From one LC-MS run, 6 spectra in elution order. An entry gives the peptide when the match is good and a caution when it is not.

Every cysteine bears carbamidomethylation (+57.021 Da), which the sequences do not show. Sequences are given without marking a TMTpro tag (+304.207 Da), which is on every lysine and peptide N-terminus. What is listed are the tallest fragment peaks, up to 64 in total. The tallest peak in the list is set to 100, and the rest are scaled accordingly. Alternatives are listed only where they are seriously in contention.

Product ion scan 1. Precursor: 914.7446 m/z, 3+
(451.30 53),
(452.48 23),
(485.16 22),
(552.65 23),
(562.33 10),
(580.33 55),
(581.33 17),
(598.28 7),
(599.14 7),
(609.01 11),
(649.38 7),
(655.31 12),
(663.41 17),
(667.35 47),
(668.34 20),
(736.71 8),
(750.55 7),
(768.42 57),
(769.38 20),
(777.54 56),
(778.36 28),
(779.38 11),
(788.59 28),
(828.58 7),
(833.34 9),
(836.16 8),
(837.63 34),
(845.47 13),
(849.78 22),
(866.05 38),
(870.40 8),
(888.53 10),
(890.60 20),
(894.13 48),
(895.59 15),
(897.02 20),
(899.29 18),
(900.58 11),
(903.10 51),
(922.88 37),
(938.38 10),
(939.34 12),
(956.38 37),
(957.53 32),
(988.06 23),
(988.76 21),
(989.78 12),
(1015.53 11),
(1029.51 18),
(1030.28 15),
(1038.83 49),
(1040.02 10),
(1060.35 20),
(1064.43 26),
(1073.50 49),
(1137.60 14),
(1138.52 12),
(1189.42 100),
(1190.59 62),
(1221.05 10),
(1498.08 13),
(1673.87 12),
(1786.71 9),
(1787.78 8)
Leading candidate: ES[Phospho]ESDQEPEEEIGMTSEK
Posterior probability: 50%
Could also be: ESES[Phospho]DQEPEEEIGMTSEK (prob. 45%)
These differ only in where the modification sits.
Protein: Ankyrin-2 (Ank2, Q8C8R3)
Precursor neutral mass: 2741.212 Da
Ions assigned (best match):
(451.30 53) = y1,
(452.48 23) = unknown,
(485.16 22) = unknown,
(552.65 23) = unknown,
(562.33 10) = y2-H2O,
(580.33 55) = y2,
(581.33 17) = y2 13C,
(598.28 7) = unknown,
(599.14 7) = unknown,
(609.01 11) = unknown,
(649.38 7) = y3-H2O,
(655.31 12) = y9-H2O^2,
(663.41 17) = unknown,
(667.35 47) = y3,
(668.34 20) = y3 13C,
(736.71 8) = unknown,
(750.55 7) = y4-H2O,
(768.42 57) = y4,
(769.38 20) = y4 13C,
(777.54 56) = y11^2,
(778.36 28) = unknown,
(779.38 11) = unknown,
(788.59 28) = b11-H3PO4^2,
(828.58 7) = b11-H2O^2,
(833.34 9) = y12-NH3^2 or y12-H2O^2,
(836.16 8) = unknown,
(837.63 34) = b11^2,
(845.47 13) = unknown,
(849.78 22) = unknown,
(866.05 38) = unknown,
(870.40 8) = unknown,
(888.53 10) = unknown,
(890.60 20) = unknown,
(894.13 48) = b12^2,
(895.59 15) = unknown,
(897.02 20) = y13-H2O^2,
(899.29 18) = unknown,
(900.58 11) = unknown,
(903.10 51) = unknown,
(922.88 37) = unknown,
(938.38 10) = unknown,
(939.34 12) = unknown,
(956.38 37) = y6,
(957.53 32) = unknown,
(988.06 23) = b14^2,
(988.76 21) = unknown,
(989.78 12) = unknown,
(1015.53 11) = unknown,
(1029.51 18) = b15-H2O^2,
(1030.28 15) = unknown,
(1038.83 49) = b15^2,
(1040.02 10) = unknown,
(1060.35 20) = b6,
(1064.43 26) = unknown,
(1073.50 49) = unknown,
(1137.60 14) = b17-H2O^2,
(1138.52 12) = unknown,
(1189.42 100) = b7,
(1190.59 62) = b7 13C,
(1221.05 10) = unknown,
(1498.08 13) = unknown,
(1673.87 12) = unknown,
(1786.71 9) = b12,
(1787.78 8) = b12 13C

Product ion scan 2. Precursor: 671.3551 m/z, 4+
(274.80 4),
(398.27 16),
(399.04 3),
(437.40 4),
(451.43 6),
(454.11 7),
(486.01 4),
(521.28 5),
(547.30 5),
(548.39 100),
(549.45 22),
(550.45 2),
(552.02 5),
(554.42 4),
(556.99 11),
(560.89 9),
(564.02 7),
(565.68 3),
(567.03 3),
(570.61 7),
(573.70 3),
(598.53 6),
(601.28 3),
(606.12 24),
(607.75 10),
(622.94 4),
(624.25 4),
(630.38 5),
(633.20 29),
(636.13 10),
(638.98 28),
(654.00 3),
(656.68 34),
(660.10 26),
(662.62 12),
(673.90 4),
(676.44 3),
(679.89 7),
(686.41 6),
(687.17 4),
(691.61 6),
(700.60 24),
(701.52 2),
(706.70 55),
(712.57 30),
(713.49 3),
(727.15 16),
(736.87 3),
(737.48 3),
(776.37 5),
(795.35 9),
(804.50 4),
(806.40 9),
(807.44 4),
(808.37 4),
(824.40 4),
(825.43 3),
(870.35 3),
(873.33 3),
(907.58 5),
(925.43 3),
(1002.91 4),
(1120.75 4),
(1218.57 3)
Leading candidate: AASAAGAS[Phospho]PAATPAAPESGTIPK
Posterior probability: 90%
Molecular formula: C101[13C]14H191N26[15N]4O40P
Calculated monoisotopic mass: 2681.3923 Da
Mass error: -0.4 ppm
Cleavages seen: 7 of 22
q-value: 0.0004
Protein: Alkyldihydroxyacetonephosphate synthase, peroxisomal (Agps, Q8C0I1)
Precursor neutral mass: 2681.391 Da
Residues the ladder does not order: A1-A5, G6-A7, S8-A11, P13-P16, E17-I21
Ions assigned:
(274.80 4) = unknown,
(398.27 16) = unknown,
(399.04 3) = unknown,
(437.40 4) = unknown,
(451.43 6) = y1,
(454.11 7) = unknown,
(486.01 4) = unknown,
(521.28 5) = unknown,
(547.30 5) = unknown,
(548.39 100) = y2,
(549.45 22) = y2 13C,
(550.45 2) = unknown,
(552.02 5) = unknown,
(554.42 4) = unknown,
(556.99 11) = b11-H3PO4^2,
(560.89 9) = unknown,
(564.02 7) = unknown,
(565.68 3) = unknown,
(567.03 3) = unknown,
(570.61 7) = unknown,
(573.70 3) = unknown,
(598.53 6) = unknown,
(601.28 3) = unknown,
(606.12 24) = b11^2,
(607.75 10) = b12-H3PO4^2,
(622.94 4) = unknown,
(624.25 4) = unknown,
(630.38 5) = unknown,
(633.20 29) = unknown,
(636.13 10) = unknown,
(638.98 28) = unknown,
(654.00 3) = unknown,
(656.68 34) = b12^2,
(660.10 26) = unknown,
(662.62 12) = unknown,
(673.90 4) = unknown,
(676.44 3) = b5,
(679.89 7) = unknown,
(686.41 6) = y11^2,
(687.17 4) = unknown,
(691.61 6) = b14-H3PO4^2,
(700.60 24) = unknown,
(701.52 2) = unknown,
(706.70 55) = unknown,
(712.57 30) = unknown,
(713.49 3) = unknown,
(727.15 16) = b15-H3PO4^2,
(736.87 3) = y12^2,
(737.48 3) = unknown,
(776.37 5) = unknown,
(795.35 9) = unknown,
(804.50 4) = b7,
(806.40 9) = unknown,
(807.44 4) = unknown,
(808.37 4) = unknown,
(824.40 4) = b16^2,
(825.43 3) = unknown,
(870.35 3) = unknown,
(873.33 3) = b8-H3PO4,
(907.58 5) = unknown,
(925.43 3) = unknown,
(1002.91 4) = unknown,
(1120.75 4) = unknown,
(1218.57 3) = unknown

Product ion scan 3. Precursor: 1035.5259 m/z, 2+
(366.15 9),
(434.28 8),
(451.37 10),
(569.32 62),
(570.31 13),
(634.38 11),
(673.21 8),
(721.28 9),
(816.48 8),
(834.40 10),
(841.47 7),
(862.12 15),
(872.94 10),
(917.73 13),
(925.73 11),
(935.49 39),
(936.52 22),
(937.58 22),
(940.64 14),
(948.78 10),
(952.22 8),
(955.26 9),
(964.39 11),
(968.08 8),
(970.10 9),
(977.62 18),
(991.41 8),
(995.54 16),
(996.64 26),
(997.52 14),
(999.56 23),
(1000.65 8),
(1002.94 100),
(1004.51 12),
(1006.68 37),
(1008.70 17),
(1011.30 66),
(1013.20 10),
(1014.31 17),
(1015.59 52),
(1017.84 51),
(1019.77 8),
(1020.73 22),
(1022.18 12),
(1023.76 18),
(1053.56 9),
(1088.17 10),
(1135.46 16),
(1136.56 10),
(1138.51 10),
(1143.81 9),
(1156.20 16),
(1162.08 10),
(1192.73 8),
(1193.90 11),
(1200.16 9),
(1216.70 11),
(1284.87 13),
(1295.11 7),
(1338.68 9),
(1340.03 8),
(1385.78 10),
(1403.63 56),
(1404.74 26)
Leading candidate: ETVSLTPSGSAS[Phospho]PPSLR
Posterior probability: 65%
Could also be: ETVSLTPSGS[Phospho]ASPPSLR (prob. 10%); ETVSLTPS[Phospho]GSASPPSLR (prob. 10%)
These differ only in where the modification sits.
Protein: IQ domain-containing protein E (Iqce, Q6PCQ0)
Precursor neutral mass: 2069.037 Da
Ions assigned (best match):
(366.15 9) = unknown,
(434.28 8) = b1,
(451.37 10) = unknown,
(569.32 62) = y5,
(570.31 13) = y5 13C,
(634.38 11) = b3,
(673.21 8) = unknown,
(721.28 9) = b4,
(816.48 8) = b5-H2O,
(834.40 10) = b5,
(841.47 7) = unknown,
(862.12 15) = unknown,
(872.94 10) = unknown,
(917.73 13) = unknown,
(925.73 11) = unknown,
(935.49 39) = b6,
(936.52 22) = b6 13C,
(937.58 22) = unknown,
(940.64 14) = unknown,
(948.78 10) = unknown,
(952.22 8) = unknown,
(955.26 9) = unknown,
(964.39 11) = unknown,
(968.08 8) = unknown,
(970.10 9) = unknown,
(977.62 18) = unknown,
(991.41 8) = unknown,
(995.54 16) = unknown,
(996.64 26) = unknown,
(997.52 14) = unknown,
(999.56 23) = unknown,
(1000.65 8) = unknown,
(1002.94 100) = unknown,
(1004.51 12) = a7,
(1006.68 37) = unknown,
(1008.70 17) = unknown,
(1011.30 66) = unknown,
(1013.20 10) = unknown,
(1014.31 17) = unknown,
(1015.59 52) = unknown,
(1017.84 51) = unknown,
(1019.77 8) = unknown,
(1020.73 22) = unknown,
(1022.18 12) = unknown,
(1023.76 18) = unknown,
(1053.56 9) = unknown,
(1088.17 10) = unknown,
(1135.46 16) = y11,
(1136.56 10) = y11 13C,
(1138.51 10) = y12-H3PO4,
(1143.81 9) = unknown,
(1156.20 16) = unknown,
(1162.08 10) = unknown,
(1192.73 8) = unknown,
(1193.90 11) = unknown,
(1200.16 9) = unknown,
(1216.70 11) = unknown,
(1284.87 13) = unknown,
(1295.11 7) = unknown,
(1338.68 9) = y14-H3PO4,
(1340.03 8) = unknown,
(1385.78 10) = unknown,
(1403.63 56) = b12-H3PO4,
(1404.74 26) = b12-H3PO4 13C

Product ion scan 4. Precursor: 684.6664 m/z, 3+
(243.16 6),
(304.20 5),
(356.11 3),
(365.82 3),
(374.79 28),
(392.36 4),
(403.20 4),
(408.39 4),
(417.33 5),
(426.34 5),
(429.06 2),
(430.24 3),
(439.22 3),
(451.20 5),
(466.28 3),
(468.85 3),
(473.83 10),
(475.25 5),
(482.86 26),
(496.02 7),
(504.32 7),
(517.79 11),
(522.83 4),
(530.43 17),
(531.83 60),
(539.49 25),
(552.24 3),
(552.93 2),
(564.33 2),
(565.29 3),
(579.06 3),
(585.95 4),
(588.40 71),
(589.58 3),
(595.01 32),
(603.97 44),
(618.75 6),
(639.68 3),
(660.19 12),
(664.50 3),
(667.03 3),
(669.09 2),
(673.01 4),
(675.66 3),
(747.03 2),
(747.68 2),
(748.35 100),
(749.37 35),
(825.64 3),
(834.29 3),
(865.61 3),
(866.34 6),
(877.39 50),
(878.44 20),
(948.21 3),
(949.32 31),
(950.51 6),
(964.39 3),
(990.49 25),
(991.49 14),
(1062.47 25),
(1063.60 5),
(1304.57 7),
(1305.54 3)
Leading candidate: SS[Phospho]STSDILEPFTVER
Posterior probability: 40%
Could also be: SSS[Phospho]TSDILEPFTVER (prob. 25%); S[Phospho]SSTSDILEPFTVER (prob. 15%); SSSTS[Phospho]DILEPFTVER (prob. 10%)
These differ only in where the modification sits.
Protein: Ral GTPase-activating protein subunit alpha-1 (Ralgapa1, Q6GYP7)
Precursor neutral mass: 2050.977 Da
Ions assigned (best match):
(243.16 6) = unknown,
(304.20 5) = y2,
(356.11 3) = unknown,
(365.82 3) = unknown,
(374.79 28) = y6^2,
(392.36 4) = b1,
(403.20 4) = y3,
(408.39 4) = unknown,
(417.33 5) = unknown,
(426.34 5) = unknown,
(429.06 2) = unknown,
(430.24 3) = unknown,
(439.22 3) = y7^2,
(451.20 5) = unknown,
(466.28 3) = unknown,
(468.85 3) = unknown,
(473.83 10) = unknown,
(475.25 5) = unknown,
(482.86 26) = b7-H3PO4^2,
(496.02 7) = unknown,
(504.32 7) = y4,
(517.79 11) = unknown,
(522.83 4) = unknown,
(530.43 17) = unknown,
(531.83 60) = b7^2,
(539.49 25) = b8-H3PO4^2,
(552.24 3) = y9^2,
(552.93 2) = unknown,
(564.33 2) = unknown,
(565.29 3) = unknown,
(579.06 3) = unknown,
(585.95 4) = unknown,
(588.40 71) = b8^2,
(589.58 3) = unknown,
(595.01 32) = unknown,
(603.97 44) = b9-H3PO4^2,
(618.75 6) = unknown,
(639.68 3) = unknown,
(660.19 12) = unknown,
(664.50 3) = unknown,
(667.03 3) = unknown,
(669.09 2) = unknown,
(673.01 4) = unknown,
(675.66 3) = unknown,
(747.03 2) = unknown,
(747.68 2) = unknown,
(748.35 100) = y6,
(749.37 35) = y6 13C,
(825.64 3) = unknown,
(834.29 3) = b5,
(865.61 3) = unknown,
(866.34 6) = unknown,
(877.39 50) = y7,
(878.44 20) = y7 13C,
(948.21 3) = unknown,
(949.32 31) = b6,
(950.51 6) = b6 13C,
(964.39 3) = b7-H3PO4,
(990.49 25) = y8,
(991.49 14) = y8 13C,
(1062.47 25) = b7,
(1063.60 5) = b7 13C,
(1304.57 7) = b9,
(1305.54 3) = unknown

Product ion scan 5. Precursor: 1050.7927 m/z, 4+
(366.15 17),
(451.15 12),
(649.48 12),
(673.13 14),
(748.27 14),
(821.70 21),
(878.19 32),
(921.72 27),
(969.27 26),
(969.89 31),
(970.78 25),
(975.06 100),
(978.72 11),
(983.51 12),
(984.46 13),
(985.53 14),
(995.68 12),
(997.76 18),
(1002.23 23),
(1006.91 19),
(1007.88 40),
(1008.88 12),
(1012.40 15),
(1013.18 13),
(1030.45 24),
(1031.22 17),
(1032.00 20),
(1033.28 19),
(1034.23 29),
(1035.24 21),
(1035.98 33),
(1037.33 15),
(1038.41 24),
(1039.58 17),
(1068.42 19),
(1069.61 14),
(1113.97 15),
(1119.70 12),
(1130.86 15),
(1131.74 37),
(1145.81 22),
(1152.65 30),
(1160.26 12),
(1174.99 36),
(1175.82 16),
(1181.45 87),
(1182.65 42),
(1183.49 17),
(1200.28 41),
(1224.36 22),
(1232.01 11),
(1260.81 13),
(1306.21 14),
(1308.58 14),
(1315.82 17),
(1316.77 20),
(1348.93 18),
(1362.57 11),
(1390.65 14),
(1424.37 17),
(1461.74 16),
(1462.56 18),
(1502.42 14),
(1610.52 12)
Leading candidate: YQDEEVLPPEHISPQVTNEVLGPELVHVS[Phospho]EK
Posterior probability: 98%
Molecular formula: C172[13C]14H294N41[15N]4O62P
Calculated monoisotopic mass: 4199.1325 Da
Mass error: +2.2 ppm
Cleavages seen: 11 of 30
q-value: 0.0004
Protein: Disks large homolog 1 (Dlg1, Q811D0)
Precursor neutral mass: 4199.142 Da
Residues the ladder does not order: Y1-E5, P9-E10, H11-I12, S13-P14, V16-G22, P23-V26, H27-E30
Ions assigned:
(366.15 17) = unknown,
(451.15 12) = y1,
(649.48 12) = unknown,
(673.13 14) = unknown,
(748.27 14) = y4-H3PO4,
(821.70 21) = unknown,
(878.19 32) = b12^2,
(921.72 27) = unknown,
(969.27 26) = b5,
(969.89 31) = b14^2,
(970.78 25) = unknown,
(975.06 100) = y23^3,
(978.72 11) = unknown,
(983.51 12) = y5,
(984.46 13) = y6-H3PO4,
(985.53 14) = unknown,
(995.68 12) = unknown,
(997.76 18) = unknown,
(1002.23 23) = unknown,
(1006.91 19) = unknown,
(1007.88 40) = unknown,
(1008.88 12) = unknown,
(1012.40 15) = unknown,
(1013.18 13) = unknown,
(1030.45 24) = unknown,
(1031.22 17) = unknown,
(1032.00 20) = unknown,
(1033.28 19) = unknown,
(1034.23 29) = b15^2,
(1035.24 21) = unknown,
(1035.98 33) = unknown,
(1037.33 15) = unknown,
(1038.41 24) = unknown,
(1039.58 17) = unknown,
(1068.42 19) = b6,
(1069.61 14) = b6 13C,
(1113.97 15) = unknown,
(1119.70 12) = unknown,
(1130.86 15) = unknown,
(1131.74 37) = y17^2,
(1145.81 22) = unknown,
(1152.65 30) = unknown,
(1160.26 12) = unknown,
(1174.99 36) = b29-H3PO4^3 or y19-H3PO4^2,
(1175.82 16) = unknown,
(1181.45 87) = b7,
(1182.65 42) = unknown,
(1183.49 17) = unknown,
(1200.28 41) = unknown,
(1224.36 22) = unknown,
(1232.01 11) = unknown,
(1260.81 13) = unknown,
(1306.21 14) = unknown,
(1308.58 14) = unknown,
(1315.82 17) = unknown,
(1316.77 20) = unknown,
(1348.93 18) = y21^2,
(1362.57 11) = unknown,
(1390.65 14) = b22^2,
(1424.37 17) = unknown,
(1461.74 16) = unknown,
(1462.56 18) = unknown,
(1502.42 14) = unknown,
(1610.52 12) = unknown

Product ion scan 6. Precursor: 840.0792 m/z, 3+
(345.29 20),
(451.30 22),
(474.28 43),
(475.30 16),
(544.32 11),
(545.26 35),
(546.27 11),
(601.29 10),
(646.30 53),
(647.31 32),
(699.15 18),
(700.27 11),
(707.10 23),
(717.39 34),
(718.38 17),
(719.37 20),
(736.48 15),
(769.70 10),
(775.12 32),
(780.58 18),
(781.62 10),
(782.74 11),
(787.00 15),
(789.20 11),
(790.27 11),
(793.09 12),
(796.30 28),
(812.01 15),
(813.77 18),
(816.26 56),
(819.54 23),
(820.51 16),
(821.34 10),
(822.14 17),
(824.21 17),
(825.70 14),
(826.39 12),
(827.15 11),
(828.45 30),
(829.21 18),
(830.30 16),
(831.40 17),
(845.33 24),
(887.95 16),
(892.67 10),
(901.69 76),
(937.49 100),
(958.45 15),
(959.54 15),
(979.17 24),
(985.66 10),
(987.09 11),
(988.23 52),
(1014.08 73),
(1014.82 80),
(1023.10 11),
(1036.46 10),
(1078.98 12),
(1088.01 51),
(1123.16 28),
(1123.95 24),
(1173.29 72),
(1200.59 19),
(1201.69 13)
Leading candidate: GSAS[Phospho]SALELTEEELATAEAVR
Posterior probability: 50%
Could also be: GS[Phospho]ASSALELTEEELATAEAVR (prob. 30%); GSASS[Phospho]ALELTEEELATAEAVR (prob. 15%)
These differ only in where the modification sits.
Protein: Cytosolic 10-formyltetrahydrofolate dehydrogenase (Aldh1l1, Q8R0Y6)
Precursor neutral mass: 2517.216 Da
Ions assigned (best match):
(345.29 20) = y3,
(451.30 22) = unknown,
(474.28 43) = y4,
(475.30 16) = y4 13C,
(544.32 11) = unknown,
(545.26 35) = y5,
(546.27 11) = y5 13C,
(601.29 10) = unknown,
(646.30 53) = y6,
(647.31 32) = unknown,
(699.15 18) = unknown,
(700.27 11) = unknown,
(707.10 23) = unknown,
(717.39 34) = y7,
(718.38 17) = y7 13C,
(719.37 20) = unknown,
(736.48 15) = unknown,
(769.70 10) = unknown,
(775.12 32) = unknown,
(780.58 18) = b12^2,
(781.62 10) = unknown,
(782.74 11) = unknown,
(787.00 15) = unknown,
(789.20 11) = unknown,
(790.27 11) = unknown,
(793.09 12) = unknown,
(796.30 28) = unknown,
(812.01 15) = unknown,
(813.77 18) = unknown,
(816.26 56) = unknown,
(819.54 23) = unknown,
(820.51 16) = unknown,
(821.34 10) = unknown,
(822.14 17) = unknown,
(824.21 17) = unknown,
(825.70 14) = unknown,
(826.39 12) = unknown,
(827.15 11) = unknown,
(828.45 30) = unknown,
(829.21 18) = unknown,
(830.30 16) = unknown,
(831.40 17) = unknown,
(845.33 24) = b6,
(887.95 16) = b15-H3PO4^2,
(892.67 10) = unknown,
(901.69 76) = b14^2,
(937.49 100) = unknown,
(958.45 15) = b7,
(959.54 15) = y9,
(979.17 24) = unknown,
(985.66 10) = unknown,
(987.09 11) = unknown,
(988.23 52) = unknown,
(1014.08 73) = b17-H2O^2,
(1014.82 80) = unknown,
(1023.10 11) = b17^2,
(1036.46 10) = unknown,
(1078.98 12) = unknown,
(1088.01 51) = b18^2,
(1123.16 28) = b19^2,
(1123.95 24) = unknown,
(1173.29 72) = unknown,
(1200.59 19) = b9,
(1201.69 13) = b9 13C

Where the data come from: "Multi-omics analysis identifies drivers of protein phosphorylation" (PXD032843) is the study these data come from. Sample source (organism): Mus musculus. Urea lysis, reduction/alkylation, Lys-C/trypsin digestion, TMT16plex (heart, kidney) or TMT11plex (liver) labelling with pooled reference channel, Fe-NTA phosphopeptide enrichment; nanoLC on Orbitrap Eclipse/Lumos, SPS-MS3, FAIMS. Cleaved with trypsin. Fragmented by CID. Fragment m/z values are accurate only to about 0.5.